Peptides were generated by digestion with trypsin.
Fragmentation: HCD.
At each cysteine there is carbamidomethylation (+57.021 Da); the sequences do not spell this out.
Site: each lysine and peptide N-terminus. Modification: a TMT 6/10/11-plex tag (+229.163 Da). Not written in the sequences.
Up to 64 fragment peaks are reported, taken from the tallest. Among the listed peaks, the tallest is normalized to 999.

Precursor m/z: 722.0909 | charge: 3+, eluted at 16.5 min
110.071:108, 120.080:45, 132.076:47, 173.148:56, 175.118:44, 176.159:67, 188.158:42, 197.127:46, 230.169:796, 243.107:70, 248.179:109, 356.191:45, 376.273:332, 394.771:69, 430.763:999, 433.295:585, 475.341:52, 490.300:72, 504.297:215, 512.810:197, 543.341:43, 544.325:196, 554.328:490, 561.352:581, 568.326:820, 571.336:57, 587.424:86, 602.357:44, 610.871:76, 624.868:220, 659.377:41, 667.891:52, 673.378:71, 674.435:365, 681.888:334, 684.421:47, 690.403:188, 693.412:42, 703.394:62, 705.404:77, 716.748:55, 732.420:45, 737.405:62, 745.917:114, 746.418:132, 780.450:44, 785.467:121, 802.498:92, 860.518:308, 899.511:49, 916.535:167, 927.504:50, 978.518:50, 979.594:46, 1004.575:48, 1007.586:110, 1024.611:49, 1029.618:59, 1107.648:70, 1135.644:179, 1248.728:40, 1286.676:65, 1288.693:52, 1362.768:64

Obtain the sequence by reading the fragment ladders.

The precursor appears at m/z 722.0909 with charge 3+; its neutral mass is 2163.251 Da.

y series, C-terminal residue first, counted from water plus a proton (19.018):
y1 376.273: +357.255 = K(+229.16)
y2 433.295: +57.022 = G
y3 561.352: +128.057 = Q
y4 674.435: +113.083 = L/I
y5 802.498: +128.063 = Q
y6 916.535: +114.037 = N
y7 1029.618: +113.083 = L/I
Remainder from the last y ion to MH+: 1134.64 = a gap (residues unknown)

b series (read from the N-terminus; start 1.007, a proton):
b1 587.424: +586.417 = K(+229.16) with the terminal +229.16
b? 860.518: +273.094 = tentatively S + W, order unknown
b? 1007.586: +147.068 = F
b? 1135.644: +128.058 = Q
b? 1248.728: +113.084 = L/I
b? 1362.768: +114.040 = N

Combined: K{273.094}FQLNQLQGK. These steps give only the mass of each gap. L is written for L/I.

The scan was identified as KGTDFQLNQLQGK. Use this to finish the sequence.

273.094 Da is GTD, whose residues add up to 273.096.
Calculated mass 2163.262 Da; observed 2163.251 Da.

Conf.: near certain
Peak identities:
120.080: F immonium
230.169: tag ion
243.107: int(NQ)
356.191: int(QLN)
376.273: y1
430.763: b4²⁺
433.295: y2
504.297: b5²⁺
543.341: y3-H2O
544.325: y3-NH3
561.352: y3
568.326: b6²⁺
587.424: b1
624.868: b7²⁺
673.378: b8-NH3²⁺
674.435: y4
681.888: b8²⁺
737.405: b9-NH3²⁺
745.917: b9²⁺
746.418: b9²⁺ isotope
785.467: y5-NH3
802.498: y5
860.518: b4
899.511: y6-NH3
916.535: y6
979.594: a5
1007.586: b5
1029.618: y7
1107.648: a6
1135.644: b6
1248.728: b7
1362.768: b8